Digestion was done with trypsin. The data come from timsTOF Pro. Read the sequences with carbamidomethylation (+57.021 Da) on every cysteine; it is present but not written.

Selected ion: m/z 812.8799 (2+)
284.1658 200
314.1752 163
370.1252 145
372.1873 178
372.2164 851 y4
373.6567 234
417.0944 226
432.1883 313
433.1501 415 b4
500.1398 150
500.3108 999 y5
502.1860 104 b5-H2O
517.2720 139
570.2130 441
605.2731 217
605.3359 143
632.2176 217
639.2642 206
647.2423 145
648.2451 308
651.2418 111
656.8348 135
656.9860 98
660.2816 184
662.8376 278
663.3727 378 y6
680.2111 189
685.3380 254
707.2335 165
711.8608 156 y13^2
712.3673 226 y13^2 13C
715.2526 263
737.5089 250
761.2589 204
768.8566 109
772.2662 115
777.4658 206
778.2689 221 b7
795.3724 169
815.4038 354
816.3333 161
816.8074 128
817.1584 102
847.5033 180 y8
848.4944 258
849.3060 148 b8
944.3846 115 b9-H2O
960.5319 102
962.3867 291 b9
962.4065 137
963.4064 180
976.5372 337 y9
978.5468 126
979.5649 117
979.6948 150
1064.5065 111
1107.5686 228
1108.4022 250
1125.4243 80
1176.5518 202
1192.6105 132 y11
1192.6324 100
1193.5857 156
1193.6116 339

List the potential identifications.
SDTESEEALYKPGAK (0.99)

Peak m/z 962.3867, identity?
The ion b9 gives the peak at m/z 962.3867; it corresponds to the first 9 residues (SDTESEEAL), charge 1+.